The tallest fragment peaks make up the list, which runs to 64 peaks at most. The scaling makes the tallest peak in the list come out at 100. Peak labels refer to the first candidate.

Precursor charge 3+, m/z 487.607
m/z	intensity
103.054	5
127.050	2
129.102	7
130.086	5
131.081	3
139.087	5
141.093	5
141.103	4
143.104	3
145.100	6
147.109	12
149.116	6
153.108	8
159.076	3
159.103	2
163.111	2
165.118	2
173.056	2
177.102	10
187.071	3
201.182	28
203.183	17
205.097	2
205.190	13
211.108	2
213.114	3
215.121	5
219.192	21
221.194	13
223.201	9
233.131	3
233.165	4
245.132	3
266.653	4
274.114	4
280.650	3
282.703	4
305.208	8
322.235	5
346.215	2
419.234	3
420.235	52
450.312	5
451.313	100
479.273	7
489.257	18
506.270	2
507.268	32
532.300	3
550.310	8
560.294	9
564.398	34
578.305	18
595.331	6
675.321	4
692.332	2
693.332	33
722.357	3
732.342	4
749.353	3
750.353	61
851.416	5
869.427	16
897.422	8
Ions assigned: y1 (451.313) | y2 (564.398) | y2^2 (282.703) | b1 (420.235) | b2 (507.268) | b3 (578.305) | b4 (693.332) | b5 (750.353) | b6 (897.422) | b2-H2O (489.257) | b3-H2O (560.294) | b4-H2O (675.321) | b5-H2O (732.342) | a2 (479.273) | a3 (550.310) | a5 (722.357) | a6 (869.427) | internal-SA-CO (131.081) | internal-SA (159.076) | internal-DG (173.056) | internal-GF-CO (177.102) | internal-AD (187.071) | internal-GF (205.097) | cleaved tag (305.208)
Best candidate: (itraq8)-DSADGFLK(itraq8) - almost certain, 99%
Modified residues: an iTRAQ 8-plex tag on the N-terminus and an iTRAQ 8-plex tag on K8 | Molecular formula: C51[13C]14H105N15[15N]2O20 | Backbone bonds with an ion: 7 of 7 | Observed mass: 1459.799 Da

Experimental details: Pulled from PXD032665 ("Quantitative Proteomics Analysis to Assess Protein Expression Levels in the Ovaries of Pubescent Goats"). The biological source of the sample is Capra hircus. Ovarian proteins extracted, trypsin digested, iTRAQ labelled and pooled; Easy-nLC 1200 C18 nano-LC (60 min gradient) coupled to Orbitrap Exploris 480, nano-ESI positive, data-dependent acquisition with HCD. The peptides come from proteins digested with trypsin.